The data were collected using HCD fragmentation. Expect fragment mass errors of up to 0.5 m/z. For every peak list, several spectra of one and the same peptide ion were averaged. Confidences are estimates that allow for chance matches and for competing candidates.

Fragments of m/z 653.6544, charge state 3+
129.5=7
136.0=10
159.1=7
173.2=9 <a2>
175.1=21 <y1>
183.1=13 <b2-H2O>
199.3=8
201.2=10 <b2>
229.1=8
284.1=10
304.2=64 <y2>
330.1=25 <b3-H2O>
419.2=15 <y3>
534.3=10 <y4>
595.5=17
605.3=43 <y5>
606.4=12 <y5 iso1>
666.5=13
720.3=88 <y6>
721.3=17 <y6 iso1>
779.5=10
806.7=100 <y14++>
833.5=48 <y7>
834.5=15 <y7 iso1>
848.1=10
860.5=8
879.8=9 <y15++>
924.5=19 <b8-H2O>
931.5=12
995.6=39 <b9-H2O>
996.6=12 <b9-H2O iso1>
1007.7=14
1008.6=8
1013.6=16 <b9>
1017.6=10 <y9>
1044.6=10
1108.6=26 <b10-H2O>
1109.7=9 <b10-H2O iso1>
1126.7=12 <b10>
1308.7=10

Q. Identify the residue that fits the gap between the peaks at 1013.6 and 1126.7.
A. The spacing of 113.1 matches leucine or isoleucine (L/I), whose residue mass is 113.1.

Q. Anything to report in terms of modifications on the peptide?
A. Yes, as follows: oxidation on M3.

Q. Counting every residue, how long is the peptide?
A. The peptide is 17 residues long.

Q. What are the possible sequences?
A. EAM(+15.99)PLRLDALLDADDER 0.99

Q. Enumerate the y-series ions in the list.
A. y1, y2, y3, y4, y5, y6, y7, y9, y14 and y15.

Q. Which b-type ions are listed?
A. b2, b9 and b10.

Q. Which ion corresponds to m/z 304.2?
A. mz=304.2; ion=y2; description=the last 2 residues (ER), charge 1+

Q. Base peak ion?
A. Identity of m/z 806.7: y14++ - the last 14 residues (PLRLDALLDADDER), charge 2+.